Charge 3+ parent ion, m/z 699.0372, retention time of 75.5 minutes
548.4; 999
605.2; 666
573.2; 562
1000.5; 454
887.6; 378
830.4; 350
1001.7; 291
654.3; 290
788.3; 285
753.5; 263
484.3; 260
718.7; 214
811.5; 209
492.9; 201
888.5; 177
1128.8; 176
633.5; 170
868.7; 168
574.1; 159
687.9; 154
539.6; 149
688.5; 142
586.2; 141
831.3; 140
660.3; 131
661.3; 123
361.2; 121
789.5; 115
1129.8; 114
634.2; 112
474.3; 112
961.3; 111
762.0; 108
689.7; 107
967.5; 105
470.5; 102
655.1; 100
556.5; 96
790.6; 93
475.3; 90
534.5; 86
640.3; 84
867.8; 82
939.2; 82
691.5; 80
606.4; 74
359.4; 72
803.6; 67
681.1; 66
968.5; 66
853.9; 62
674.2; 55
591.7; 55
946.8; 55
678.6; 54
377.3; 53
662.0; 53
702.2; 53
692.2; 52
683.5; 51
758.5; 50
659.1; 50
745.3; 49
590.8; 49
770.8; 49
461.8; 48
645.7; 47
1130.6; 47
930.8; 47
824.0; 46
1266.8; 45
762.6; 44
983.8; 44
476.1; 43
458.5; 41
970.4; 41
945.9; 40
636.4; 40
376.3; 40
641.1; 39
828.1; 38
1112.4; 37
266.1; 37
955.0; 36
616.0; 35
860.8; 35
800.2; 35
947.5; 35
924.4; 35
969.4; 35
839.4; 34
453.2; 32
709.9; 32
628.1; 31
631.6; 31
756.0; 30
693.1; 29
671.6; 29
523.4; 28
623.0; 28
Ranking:
  (tmt)-EVDEQHQLVQWLWR (prob. 0.99)
Explained intensity: 56% | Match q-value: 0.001 | Order taken from the database: E1-D3
Fragment matches: 548.4 b7²⁺ | 605.2 b8²⁺ | 573.2 b3 | 1000.5 y7 | 887.6 y6 | 830.4 b5 | 1001.7 y7 M+1 | 654.3 b9²⁺ | 788.3 y5 | 484.3 b6²⁺ | 718.7 b10²⁺ | 811.5 b11²⁺ | 888.5 y6 M+1 | 633.5 y9²⁺ | 574.1 b3 M+1 | 831.3 b5 M+1 | 660.3 y4 | 361.2 y2 | 789.5 y5 M+1 | 474.3 y3 | 961.3 b13²⁺ | 762.0 y11²⁺ | 967.5 b6 | 968.5 b6 M+1 | 702.2 b4

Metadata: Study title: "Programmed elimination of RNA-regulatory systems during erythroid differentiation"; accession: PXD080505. Species in the dataset: Homo sapiens and Mus musculus. Conditions of this sample: material: sorted blood reticulocytes; method: TMT multiplexed, SPS-MS3 with FAIMS; fraction: BPRP fraction 07. The digest was prepared with trypsin. Fragmented using CID. The fragment scans are low resolution (about ±0.5 m/z).